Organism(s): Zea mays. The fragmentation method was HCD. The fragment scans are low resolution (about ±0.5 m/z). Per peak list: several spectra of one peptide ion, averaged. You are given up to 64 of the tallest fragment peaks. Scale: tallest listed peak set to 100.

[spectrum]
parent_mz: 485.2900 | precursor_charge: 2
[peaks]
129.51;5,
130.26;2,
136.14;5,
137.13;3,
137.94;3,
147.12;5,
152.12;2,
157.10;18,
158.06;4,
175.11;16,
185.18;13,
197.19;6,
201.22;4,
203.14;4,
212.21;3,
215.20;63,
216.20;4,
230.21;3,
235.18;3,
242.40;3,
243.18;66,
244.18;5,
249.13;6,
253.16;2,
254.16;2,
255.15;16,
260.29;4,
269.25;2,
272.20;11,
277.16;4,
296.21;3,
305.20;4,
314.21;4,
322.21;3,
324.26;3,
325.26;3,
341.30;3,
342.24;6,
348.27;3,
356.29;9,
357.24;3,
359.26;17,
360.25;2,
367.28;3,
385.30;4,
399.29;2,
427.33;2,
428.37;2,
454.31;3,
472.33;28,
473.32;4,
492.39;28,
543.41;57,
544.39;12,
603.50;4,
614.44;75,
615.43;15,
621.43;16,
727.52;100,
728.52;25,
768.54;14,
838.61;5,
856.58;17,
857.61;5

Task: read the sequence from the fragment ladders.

At charge 2+, a precursor m/z of 485.2900 gives a neutral mass of 968.565 Da.

From the C-terminus, the y series, with water plus one proton (19.018) as its origin:
y1 175.11: +156.09 = R
y2 272.20: +97.09 = P
y3 359.26: +87.06 = S
y4 472.33: +113.07 = L/I
y5 543.41: +71.08 = A
y6 614.44: +71.03 = A
y7 727.52: +113.08 = L/I
y8 856.58: +129.06 = E
From the end of the y ladder to the whole peptide (MH+): 112.99 = L/I

b ladder, starting at 1.007 for a proton, read from the N-terminus:
b2 243.18: +242.17 = perhaps E + L/I, or K/Q + N (order unknown)
b3 356.29: +113.11 = L/I
b4 427.33: +71.04 = A

For the matched peptide, LELAALSPR, the calculated mass is 968.565 Da. The ladders do not distinguish L from I.

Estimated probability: 0.99
Marked peaks: 157.10 -> y1-H2O, 175.11 -> y1, 215.20 -> a2, 243.18 -> b2, 255.15 -> y2-NH3, 272.20 -> y2, 341.30 -> y3-H2O, 342.24 -> y3-NH3, 356.29 -> b3, 357.24 -> b3 iso1, 359.26 -> y3, 360.25 -> y3 iso1, 399.29 -> a4, 427.33 -> b4, 454.31 -> y4-H2O, 472.33 -> y4, 473.32 -> y4 iso1, 543.41 -> y5, 544.39 -> y5 iso1, 614.44 -> y6, 615.43 -> y6 iso1, 727.52 -> y7, 728.52 -> y7 iso1, 838.61 -> y8-H2O, 856.58 -> y8, 857.61 -> y8 iso1